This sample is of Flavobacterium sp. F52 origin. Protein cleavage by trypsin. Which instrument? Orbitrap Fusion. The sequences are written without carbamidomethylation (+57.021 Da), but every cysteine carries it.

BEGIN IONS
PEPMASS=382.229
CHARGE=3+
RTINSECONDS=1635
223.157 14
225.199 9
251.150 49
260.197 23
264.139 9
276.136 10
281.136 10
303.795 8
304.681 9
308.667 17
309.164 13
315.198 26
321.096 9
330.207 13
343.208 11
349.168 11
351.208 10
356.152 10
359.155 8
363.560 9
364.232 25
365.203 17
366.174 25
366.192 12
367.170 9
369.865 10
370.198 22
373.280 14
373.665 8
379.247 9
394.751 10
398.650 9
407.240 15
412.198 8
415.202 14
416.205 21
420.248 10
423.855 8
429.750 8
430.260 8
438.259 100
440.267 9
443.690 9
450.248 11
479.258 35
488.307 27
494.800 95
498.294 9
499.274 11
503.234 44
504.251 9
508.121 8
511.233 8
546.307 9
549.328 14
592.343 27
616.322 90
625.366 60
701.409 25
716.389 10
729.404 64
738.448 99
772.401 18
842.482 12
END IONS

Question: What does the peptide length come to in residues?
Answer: 10 residues long.

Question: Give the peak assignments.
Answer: [(260.197, "y2"), (364.232, "internal LHL"), (366.174, "internal LHD"), (373.280, "y3"), (379.247, "a4"), (407.240, "b4"), (438.259, "y7²⁺"), (479.258, "internal LHDI"), (488.307, "y4"), (494.800, "y8²⁺"), (503.234, "internal HLHD"), (625.366, "y5"), (738.448, "y6"), (772.401, "b7")]

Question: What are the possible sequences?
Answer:
1) GVLHLHDILK, probability 90%

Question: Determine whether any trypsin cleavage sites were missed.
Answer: No missed cleavages.